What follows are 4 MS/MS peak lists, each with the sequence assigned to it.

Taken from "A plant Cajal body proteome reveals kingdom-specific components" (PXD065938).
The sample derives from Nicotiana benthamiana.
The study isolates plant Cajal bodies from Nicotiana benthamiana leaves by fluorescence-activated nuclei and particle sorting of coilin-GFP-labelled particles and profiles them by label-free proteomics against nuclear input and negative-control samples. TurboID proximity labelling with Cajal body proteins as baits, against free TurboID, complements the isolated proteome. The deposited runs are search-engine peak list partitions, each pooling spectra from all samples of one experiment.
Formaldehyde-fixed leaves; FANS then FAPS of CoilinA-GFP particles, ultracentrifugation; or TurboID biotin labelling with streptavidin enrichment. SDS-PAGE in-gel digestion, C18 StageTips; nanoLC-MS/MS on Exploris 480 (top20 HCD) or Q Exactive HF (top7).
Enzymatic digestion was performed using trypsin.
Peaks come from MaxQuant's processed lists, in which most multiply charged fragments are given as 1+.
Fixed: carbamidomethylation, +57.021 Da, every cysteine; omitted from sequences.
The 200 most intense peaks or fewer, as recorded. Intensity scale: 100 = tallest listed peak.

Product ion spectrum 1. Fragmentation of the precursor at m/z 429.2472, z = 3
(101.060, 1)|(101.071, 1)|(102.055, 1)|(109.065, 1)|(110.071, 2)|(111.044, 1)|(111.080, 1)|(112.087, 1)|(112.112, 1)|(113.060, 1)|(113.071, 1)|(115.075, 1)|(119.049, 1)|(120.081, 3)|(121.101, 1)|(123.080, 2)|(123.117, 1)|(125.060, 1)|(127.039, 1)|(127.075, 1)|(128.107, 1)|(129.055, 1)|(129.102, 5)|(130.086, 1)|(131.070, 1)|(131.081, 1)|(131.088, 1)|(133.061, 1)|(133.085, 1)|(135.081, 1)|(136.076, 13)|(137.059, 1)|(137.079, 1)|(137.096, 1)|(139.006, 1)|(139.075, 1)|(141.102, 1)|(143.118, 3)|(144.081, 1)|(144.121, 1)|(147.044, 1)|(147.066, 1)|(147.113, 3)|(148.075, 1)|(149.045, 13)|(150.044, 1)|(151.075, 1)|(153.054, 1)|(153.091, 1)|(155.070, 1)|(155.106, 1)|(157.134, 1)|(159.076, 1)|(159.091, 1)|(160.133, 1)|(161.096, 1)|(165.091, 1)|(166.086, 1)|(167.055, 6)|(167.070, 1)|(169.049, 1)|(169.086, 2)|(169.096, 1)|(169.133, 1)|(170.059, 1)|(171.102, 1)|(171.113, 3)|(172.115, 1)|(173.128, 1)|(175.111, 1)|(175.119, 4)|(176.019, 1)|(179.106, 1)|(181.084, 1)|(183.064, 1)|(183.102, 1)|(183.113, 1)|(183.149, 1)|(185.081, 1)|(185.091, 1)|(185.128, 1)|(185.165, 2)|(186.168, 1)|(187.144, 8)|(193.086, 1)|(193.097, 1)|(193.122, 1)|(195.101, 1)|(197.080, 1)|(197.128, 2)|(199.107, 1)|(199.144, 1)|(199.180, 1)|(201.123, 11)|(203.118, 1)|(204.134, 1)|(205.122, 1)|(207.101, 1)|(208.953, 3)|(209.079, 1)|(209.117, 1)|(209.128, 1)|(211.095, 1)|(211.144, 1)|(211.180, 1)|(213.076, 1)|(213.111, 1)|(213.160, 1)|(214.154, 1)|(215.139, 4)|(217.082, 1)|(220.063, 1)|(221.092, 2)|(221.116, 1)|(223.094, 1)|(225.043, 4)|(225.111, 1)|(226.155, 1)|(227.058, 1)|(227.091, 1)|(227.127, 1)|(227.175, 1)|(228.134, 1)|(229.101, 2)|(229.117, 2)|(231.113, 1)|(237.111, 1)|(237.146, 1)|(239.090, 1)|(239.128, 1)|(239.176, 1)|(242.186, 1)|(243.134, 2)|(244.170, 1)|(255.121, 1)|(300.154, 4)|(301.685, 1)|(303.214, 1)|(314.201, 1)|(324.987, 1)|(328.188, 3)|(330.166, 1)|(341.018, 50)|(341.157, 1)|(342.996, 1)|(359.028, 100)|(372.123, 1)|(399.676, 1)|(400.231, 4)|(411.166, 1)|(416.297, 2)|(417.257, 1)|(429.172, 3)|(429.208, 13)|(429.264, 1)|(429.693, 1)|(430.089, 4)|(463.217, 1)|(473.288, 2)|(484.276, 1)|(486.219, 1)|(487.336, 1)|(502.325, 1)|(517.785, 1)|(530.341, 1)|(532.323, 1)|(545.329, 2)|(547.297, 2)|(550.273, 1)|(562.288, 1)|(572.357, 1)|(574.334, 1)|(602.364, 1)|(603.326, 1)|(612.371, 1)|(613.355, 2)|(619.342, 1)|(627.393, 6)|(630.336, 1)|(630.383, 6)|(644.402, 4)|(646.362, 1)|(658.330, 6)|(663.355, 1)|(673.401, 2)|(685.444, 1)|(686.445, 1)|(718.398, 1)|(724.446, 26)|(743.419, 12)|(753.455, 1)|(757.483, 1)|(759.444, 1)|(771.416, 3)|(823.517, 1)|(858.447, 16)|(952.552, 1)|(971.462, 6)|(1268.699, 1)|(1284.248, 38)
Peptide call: YGLEVPPLNKR (good)
Assigned peaks: 102.055 imm(E); 112.087 imm(R-NH3); 136.076 imm(Y); 137.079 imm(Y) M+1; 175.119 y1; 193.097 a2; 221.092 b2; 303.214 y2; 314.201 y5(2+); 400.231 y3-NH3; 417.257 y3; 463.217 b4; 530.341 y4; 562.288 b5; 627.393 y5; 724.446 y6; 823.517 y7; 952.552 y8

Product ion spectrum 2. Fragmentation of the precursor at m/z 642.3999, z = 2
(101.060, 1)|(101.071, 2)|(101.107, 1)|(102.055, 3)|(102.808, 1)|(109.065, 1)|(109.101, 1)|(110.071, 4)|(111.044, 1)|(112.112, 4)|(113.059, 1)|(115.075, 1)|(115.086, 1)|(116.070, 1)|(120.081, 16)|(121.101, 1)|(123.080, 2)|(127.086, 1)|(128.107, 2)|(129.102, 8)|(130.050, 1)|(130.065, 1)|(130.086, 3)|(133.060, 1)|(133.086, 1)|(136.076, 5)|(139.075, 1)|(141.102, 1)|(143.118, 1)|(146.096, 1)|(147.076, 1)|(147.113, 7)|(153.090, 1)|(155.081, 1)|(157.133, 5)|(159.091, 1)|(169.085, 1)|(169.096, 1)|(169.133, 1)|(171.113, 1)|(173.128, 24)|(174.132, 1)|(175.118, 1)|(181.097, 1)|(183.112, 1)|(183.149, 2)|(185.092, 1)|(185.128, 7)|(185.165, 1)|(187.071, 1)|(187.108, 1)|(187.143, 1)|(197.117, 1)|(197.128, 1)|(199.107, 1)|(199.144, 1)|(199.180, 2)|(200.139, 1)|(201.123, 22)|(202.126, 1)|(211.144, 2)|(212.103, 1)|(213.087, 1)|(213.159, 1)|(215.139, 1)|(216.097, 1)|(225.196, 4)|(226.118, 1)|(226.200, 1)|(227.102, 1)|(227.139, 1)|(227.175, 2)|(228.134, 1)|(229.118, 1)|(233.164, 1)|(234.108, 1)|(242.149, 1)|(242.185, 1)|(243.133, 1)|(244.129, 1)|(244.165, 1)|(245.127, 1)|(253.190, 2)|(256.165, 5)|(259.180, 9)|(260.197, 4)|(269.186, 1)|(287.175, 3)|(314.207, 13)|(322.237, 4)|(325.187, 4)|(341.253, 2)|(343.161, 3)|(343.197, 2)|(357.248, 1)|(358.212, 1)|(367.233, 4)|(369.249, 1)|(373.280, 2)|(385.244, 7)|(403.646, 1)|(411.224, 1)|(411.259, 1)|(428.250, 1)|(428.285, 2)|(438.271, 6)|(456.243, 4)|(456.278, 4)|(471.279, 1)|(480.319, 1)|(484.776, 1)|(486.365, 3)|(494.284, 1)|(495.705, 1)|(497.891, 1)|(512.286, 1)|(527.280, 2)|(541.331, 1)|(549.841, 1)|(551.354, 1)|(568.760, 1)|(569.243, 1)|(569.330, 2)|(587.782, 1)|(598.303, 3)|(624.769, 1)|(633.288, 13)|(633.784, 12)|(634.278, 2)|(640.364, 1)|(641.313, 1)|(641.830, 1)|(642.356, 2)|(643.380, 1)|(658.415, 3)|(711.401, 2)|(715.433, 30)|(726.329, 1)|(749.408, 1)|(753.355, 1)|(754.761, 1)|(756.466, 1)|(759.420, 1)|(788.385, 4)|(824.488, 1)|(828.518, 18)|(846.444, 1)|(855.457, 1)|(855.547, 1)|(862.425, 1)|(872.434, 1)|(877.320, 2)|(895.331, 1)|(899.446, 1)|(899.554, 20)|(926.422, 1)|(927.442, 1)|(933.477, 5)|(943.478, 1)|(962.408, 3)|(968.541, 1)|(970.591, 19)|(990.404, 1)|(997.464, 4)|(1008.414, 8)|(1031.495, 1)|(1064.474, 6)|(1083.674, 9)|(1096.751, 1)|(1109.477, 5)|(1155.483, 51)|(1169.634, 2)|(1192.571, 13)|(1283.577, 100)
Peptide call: SILAAIGGDLIIK (firm)
Assigned peaks: 101.107 imm(K); 129.102 y1-H2O; 130.086 y1-NH3; 147.113 y1; 173.128 a2; 174.132 a2 M+1; 183.112 b2-H2O; 201.123 b2; 202.126 b2 M+1; 228.134 int(IGG); 242.149 int(AIG); 242.185 y2-H2O; 256.165 int(LAA); 260.197 y2; 314.207 b3; 343.161 int(IGGD); 357.248 a4; 367.233 b4-H2O; 369.249 int(ILAA); 373.280 y3; 385.244 b4; 428.285 a5; 438.271 b5-H2O; 456.278 b5; 486.365 y4; 551.354 b6-H2O; 658.415 y6; 715.433 y7; 828.518 y8; 899.554 y9; 970.591 y10; 1083.674 y11

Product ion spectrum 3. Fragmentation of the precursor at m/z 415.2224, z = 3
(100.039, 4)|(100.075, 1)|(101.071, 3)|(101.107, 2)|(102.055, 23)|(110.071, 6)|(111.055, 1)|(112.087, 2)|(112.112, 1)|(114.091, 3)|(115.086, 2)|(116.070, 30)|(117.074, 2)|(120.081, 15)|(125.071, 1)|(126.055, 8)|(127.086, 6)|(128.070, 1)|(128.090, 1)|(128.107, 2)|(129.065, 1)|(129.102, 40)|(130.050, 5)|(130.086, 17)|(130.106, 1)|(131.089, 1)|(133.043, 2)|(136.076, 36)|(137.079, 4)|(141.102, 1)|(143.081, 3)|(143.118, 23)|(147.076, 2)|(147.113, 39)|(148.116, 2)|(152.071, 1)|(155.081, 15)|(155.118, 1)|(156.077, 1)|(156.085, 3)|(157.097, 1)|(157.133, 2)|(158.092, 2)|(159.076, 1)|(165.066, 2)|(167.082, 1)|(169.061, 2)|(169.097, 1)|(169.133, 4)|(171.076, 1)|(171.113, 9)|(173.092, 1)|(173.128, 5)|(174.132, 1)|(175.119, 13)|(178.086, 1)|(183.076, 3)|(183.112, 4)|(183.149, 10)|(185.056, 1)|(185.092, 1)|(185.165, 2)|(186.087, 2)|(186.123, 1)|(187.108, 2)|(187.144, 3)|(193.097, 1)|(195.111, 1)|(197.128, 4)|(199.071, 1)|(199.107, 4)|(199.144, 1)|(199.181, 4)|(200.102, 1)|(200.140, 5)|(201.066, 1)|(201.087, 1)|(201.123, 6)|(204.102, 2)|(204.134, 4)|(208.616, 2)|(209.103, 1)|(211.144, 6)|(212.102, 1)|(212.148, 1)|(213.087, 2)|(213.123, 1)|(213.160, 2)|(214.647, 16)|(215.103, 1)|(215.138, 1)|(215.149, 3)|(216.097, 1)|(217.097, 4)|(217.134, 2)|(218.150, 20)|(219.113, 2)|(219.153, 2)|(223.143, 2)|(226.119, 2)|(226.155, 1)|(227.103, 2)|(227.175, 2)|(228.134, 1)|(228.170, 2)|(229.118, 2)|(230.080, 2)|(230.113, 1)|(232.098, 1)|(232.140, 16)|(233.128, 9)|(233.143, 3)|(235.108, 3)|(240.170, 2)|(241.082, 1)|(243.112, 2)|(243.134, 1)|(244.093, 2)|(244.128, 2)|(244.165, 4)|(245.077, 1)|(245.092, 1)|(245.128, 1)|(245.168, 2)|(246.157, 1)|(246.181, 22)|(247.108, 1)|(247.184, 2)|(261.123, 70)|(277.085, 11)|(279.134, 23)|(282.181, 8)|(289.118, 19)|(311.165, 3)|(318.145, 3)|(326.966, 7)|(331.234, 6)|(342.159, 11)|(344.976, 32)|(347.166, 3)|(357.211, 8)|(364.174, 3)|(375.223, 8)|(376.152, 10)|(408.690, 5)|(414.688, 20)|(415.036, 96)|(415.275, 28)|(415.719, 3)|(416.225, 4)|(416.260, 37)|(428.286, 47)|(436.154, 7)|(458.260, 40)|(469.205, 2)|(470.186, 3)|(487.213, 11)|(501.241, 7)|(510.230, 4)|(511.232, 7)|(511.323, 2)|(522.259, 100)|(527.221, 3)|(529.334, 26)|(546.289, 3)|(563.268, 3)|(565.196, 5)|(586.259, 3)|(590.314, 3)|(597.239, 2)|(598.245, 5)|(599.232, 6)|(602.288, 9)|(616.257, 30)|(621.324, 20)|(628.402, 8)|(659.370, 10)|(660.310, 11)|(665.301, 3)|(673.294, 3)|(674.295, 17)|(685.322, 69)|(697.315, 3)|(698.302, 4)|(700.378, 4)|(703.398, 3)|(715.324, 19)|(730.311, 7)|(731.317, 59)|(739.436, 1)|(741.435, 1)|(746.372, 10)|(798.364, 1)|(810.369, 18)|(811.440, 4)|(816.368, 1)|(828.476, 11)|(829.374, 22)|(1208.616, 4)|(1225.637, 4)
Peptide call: KDNEEVTPIAK (firm)
Assigned peaks: 101.107 a1; 102.055 imm(E); 129.102 y1-H2O; 130.086 y1-NH3; 130.106 y1-H2O M+1; 131.089 y1-NH3 M+1; 147.113 y1; 148.116 y1 M+1; 171.076 b3-NH3(2+); 200.140 y2-H2O; 201.123 y2-NH3; 214.647 y4(2+); 215.149 y4(2+) M+1; 218.150 y2; 219.153 y2 M+1; 226.119 b2-H2O; 227.103 b2-NH3; 235.108 b4-H2O(2+); 244.128 b2; 282.181 int(PIA); 331.234 y3; 408.690 b7(2+); 428.286 y4; 469.205 b4-H2O; 470.186 b4-NH3; 487.213 b4; 511.323 y5-H2O; 529.334 y5; 598.245 b5-H2O; 599.232 b5-NH3; 616.257 b5; 628.402 y6; 697.315 b6-H2O; 698.302 b6-NH3; 715.324 b6; 739.436 y7-H2O; 798.364 b7-H2O; 816.368 b7

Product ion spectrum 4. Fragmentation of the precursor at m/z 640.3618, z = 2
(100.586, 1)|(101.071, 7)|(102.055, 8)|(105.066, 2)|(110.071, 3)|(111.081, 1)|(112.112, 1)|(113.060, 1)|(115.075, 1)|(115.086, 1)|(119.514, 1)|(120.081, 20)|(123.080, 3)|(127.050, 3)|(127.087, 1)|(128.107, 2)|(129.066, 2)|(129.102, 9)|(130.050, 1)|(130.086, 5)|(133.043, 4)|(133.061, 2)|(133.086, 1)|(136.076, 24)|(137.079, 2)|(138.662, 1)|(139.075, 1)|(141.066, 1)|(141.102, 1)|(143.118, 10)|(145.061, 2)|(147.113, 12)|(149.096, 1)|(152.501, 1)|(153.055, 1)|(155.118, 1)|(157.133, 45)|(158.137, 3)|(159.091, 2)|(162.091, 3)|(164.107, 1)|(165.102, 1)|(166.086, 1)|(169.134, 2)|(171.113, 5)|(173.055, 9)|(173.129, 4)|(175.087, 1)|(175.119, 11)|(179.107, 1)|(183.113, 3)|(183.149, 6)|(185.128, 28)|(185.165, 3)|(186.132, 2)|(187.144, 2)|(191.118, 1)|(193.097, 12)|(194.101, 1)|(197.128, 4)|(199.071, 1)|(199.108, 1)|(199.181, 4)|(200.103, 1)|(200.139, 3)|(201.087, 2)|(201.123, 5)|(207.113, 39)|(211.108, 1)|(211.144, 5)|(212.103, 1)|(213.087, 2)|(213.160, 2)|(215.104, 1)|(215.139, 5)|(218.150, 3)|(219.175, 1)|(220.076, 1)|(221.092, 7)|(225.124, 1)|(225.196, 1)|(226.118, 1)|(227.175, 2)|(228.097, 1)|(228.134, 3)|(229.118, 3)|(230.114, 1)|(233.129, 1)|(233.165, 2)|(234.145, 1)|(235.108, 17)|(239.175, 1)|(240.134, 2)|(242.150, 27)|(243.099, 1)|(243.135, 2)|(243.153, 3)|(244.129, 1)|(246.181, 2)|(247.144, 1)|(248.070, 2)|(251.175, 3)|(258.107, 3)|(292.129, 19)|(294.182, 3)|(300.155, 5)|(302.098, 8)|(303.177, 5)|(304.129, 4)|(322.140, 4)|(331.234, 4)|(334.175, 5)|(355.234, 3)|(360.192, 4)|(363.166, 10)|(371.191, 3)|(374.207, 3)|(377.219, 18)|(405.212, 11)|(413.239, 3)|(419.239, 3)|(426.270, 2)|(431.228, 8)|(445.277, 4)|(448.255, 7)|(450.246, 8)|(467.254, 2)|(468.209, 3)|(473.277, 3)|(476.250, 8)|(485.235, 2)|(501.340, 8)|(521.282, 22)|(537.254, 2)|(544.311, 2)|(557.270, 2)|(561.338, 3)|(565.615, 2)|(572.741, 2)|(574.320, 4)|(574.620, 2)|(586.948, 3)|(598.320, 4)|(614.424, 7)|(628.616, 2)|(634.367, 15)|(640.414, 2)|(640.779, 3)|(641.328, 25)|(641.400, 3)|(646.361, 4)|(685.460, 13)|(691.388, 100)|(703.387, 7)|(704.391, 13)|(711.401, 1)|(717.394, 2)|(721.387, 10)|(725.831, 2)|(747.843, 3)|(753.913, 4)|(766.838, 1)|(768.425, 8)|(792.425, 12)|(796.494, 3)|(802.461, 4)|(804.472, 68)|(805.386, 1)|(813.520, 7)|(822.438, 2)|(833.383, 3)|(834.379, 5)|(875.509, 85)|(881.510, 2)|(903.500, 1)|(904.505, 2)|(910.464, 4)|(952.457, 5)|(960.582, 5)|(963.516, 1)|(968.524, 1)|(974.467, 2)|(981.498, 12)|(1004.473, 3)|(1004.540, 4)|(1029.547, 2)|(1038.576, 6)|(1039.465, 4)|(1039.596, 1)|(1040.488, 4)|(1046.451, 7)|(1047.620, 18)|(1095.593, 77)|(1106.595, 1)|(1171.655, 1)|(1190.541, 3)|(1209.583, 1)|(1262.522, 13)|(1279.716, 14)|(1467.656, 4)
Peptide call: ALGYALGLAFQR (firm)
Assigned peaks: 101.071 imm(Q); 120.081 imm(F); 136.076 imm(Y); 137.079 imm(Y) M+1; 143.118 int(LG-CO); 157.133 a2; 158.137 a2 M+1; 171.113 int(LG); 175.119 y1; 185.128 b2; 186.132 b2 M+1; 193.097 int(GY-CO); 194.101 int(GY-CO) M+1; 207.113 int(YA-CO); 221.092 int(GY); 235.108 int(YA); 242.150 b3; 243.153 b3 M+1; 292.129 int(GYA); 303.177 y2; 334.175 int(LGY); 355.234 int(ALGL); 377.219 a4; 405.212 b4; 448.255 a5; 450.246 y3; 476.250 b5; 521.282 y4; 634.367 y5; 646.361 b7; 691.388 y6; 804.472 y7; 875.509 y8; 1038.576 y9; 1095.593 y10; 1279.716 precursor